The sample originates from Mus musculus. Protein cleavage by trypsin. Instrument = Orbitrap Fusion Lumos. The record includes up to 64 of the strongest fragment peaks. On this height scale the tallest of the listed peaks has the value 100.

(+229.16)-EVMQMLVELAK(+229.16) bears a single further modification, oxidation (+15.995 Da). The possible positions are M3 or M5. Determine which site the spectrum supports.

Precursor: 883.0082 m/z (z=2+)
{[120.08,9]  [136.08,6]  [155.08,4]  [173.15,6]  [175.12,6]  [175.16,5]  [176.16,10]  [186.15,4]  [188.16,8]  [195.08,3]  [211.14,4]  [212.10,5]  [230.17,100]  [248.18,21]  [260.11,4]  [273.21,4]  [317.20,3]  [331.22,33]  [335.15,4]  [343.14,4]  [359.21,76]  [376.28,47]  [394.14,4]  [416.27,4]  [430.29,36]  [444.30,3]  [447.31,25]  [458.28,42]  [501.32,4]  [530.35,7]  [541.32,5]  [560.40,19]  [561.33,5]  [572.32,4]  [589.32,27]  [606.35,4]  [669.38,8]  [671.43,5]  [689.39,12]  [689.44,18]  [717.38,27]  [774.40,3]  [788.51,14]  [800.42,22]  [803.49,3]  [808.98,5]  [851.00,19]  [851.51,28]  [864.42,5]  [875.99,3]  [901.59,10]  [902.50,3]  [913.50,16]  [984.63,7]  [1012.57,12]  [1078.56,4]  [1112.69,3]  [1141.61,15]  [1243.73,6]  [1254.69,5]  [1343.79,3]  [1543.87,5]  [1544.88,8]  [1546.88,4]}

M5 accounts for b(3) at 589.32 and b(4) at 717.38, which M3 cannot do. Answer: M5 ((+229.16)-EVMQM(+15.99)LVELAK(+229.16)).

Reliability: very strong
Fragment ions: [(376.28, "y(1)"), (447.31, "y(2)"), (560.40, "y(3)"), (689.44, "y(4)"), (788.51, "y(5)"), (901.59, "y(6)"), (359.21, "b(1)"), (458.28, "b(2)"), (589.32, "b(3)"), (717.38, "b(4)"), (864.42, "b(5)"), (671.43, "y(4)-18"), (984.63, "y(7)-64"), (1112.69, "y(8)-64"), (1243.73, "y(9)-64"), (800.42, "b(5)-64"), (913.50, "b(6)-64"), (1012.57, "b(7)-64"), (1141.61, "b(8)-64"), (1254.69, "b(9)-64"), (331.22, "a(1)"), (430.29, "a(2)"), (561.33, "a(3)"), (689.39, "a(4)"), (851.00, "parent-64^2"), (260.11, "internal MQ"), (230.17, "intact tag"), (851.51, "parent-64^2 M+1")]